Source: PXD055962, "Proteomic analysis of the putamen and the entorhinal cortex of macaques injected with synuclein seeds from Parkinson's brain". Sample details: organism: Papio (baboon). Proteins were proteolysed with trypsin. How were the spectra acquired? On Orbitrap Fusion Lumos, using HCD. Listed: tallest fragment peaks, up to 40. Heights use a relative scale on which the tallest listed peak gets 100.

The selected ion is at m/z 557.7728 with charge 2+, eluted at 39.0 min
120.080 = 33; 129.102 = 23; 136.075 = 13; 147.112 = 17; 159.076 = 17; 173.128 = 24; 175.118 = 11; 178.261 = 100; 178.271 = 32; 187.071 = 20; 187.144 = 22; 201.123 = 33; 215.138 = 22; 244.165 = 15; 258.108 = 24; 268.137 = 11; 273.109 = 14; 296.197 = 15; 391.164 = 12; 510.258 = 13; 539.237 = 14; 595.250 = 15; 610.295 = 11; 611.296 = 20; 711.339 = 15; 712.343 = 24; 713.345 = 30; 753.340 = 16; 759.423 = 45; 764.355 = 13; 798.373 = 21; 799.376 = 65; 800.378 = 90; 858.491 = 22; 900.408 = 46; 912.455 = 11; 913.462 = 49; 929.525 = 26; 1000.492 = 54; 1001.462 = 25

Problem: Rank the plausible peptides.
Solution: LTFNEEAYK
Match confidence: 99%

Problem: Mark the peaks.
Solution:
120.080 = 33 [immonium F]; 129.102 = 23 [y(1)-H2O]; 136.075 = 13 [immonium Y]; 147.112 = 17 [y(1)]; 159.076 = 17 [?]; 173.128 = 24 [?]; 175.118 = 11 [?]; 178.261 = 100 [?]; 178.271 = 32 [?]; 187.071 = 20 [?]; 187.144 = 22 [a(2)]; 201.123 = 33 [?]; 215.138 = 22 [b(2)]; 244.165 = 15 [?]; 258.108 = 24 [?]; 268.137 = 11 [?]; 273.109 = 14 [?]; 296.197 = 15 [?]; 391.164 = 12 [?]; 510.258 = 13 [y(4)]; 539.237 = 14 [?]; 595.250 = 15 [?]; 610.295 = 11 [?]; 611.296 = 20 [?]; 711.339 = 15 [?]; 712.343 = 24 [?]; 713.345 = 30 [?]; 753.340 = 16 [y(6)]; 759.423 = 45 [?]; 764.355 = 13 [?]; 798.373 = 21 [?]; 799.376 = 65 [?]; 800.378 = 90 [?]; 858.491 = 22 [?]; 900.408 = 46 [y(7)]; 912.455 = 11 [?]; 913.462 = 49 [?]; 929.525 = 26 [?]; 1000.492 = 54 [?]; 1001.462 = 25 [y(8)]

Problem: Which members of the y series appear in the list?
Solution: y1, y4, y6, y7 and y8.

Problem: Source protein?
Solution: Protein HTATIP2 (HTATIP2, A0A096MKP7, Papio anubis), residues 88 to 96.

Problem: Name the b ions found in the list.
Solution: b2.

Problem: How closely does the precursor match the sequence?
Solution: The m/z should be 557.7744 in theory, so the error is -2.9 ppm.